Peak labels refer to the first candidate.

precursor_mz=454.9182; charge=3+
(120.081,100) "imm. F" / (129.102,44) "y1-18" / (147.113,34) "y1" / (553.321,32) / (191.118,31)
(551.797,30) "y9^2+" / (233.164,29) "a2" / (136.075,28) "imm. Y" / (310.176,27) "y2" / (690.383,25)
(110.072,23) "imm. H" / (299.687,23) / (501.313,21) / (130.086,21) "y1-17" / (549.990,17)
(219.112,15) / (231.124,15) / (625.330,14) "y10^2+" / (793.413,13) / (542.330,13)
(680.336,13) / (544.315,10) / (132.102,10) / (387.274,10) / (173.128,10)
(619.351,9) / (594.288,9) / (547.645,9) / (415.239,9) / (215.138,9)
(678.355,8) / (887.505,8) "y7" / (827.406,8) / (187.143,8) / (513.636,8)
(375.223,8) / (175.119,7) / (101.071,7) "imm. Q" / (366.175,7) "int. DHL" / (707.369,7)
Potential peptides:
  LFSQDHLVIYK	confident, 99%
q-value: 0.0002; Protein's organism: Homo sapiens; Measured neutral mass: 1361.733 Da; Residues the ladder does not order: S3-Q4, D5-I9

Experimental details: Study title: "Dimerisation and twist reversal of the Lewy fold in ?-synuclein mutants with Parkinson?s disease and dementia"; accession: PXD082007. The sample analysed here came from Homo sapiens. Sample details: material: brain; extract: sarkosyl-insoluble fraction; method: label-free LC-MS/MS, Q Exactive Plus. Proteolysis: trypsin. Fragmentation used: HCD.